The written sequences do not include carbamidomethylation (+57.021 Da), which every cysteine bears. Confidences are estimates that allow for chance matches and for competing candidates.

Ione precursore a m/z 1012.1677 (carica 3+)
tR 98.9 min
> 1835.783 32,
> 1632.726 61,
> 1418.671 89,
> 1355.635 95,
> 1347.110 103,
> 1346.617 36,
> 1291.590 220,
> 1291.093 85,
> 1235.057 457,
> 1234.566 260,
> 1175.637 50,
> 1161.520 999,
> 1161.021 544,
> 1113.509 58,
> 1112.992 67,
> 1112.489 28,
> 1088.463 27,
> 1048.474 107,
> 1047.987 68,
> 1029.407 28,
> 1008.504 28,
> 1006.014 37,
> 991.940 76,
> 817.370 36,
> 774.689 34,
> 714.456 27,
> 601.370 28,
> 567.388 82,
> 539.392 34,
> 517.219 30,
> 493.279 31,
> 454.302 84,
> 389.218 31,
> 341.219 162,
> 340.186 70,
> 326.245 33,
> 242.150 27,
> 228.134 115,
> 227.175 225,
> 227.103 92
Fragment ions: 493.279 = y5, 1632.726 = y15, 1112.489 = y20^2+, 1161.021 = y21^2+ +P, 1234.566 = y22^2+ +F, 1291.093 = y23^2+ +L, 227.175 = b2 +LL, 326.245 = b3 +V, 454.302 = b4 +Q, 567.388 = b5 +L, 714.456 = b6 +F, 1346.617 = y24-NH3^2+, 539.392 = a5, 340.186 = internal-PEL, 341.219 = internal-LVQ, 389.218 = internal-QLF, 1112.992 = y20^2+ isotope, 1161.520 = y21^2+ isotope, 1235.057 = y22^2+ isotope, 1291.590 = y23^2+ isotope, 1347.110 = y24-NH3^2+ isotope
ID: LLVQLFPELFSDVDFSRGCSACGFAAK
Certainty: 90%
Molecular formula: C137H208N34O40S2; Precursor mass error: +2.8 ppm; Cleavages seen: 8 of 26; Taxon: Homo sapiens; Order not fixed by the main ion series: E8-D12, V13-C22, G23-K27

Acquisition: Sample from Homo sapiens. The sample: strain: U2OS; treatment: hydroxyurea; time: 2 h; extract: His10-SUMO-2 conjugate purification (denaturing). Proteins were proteolysed with trypsin. Note that fragmentation was by HCD.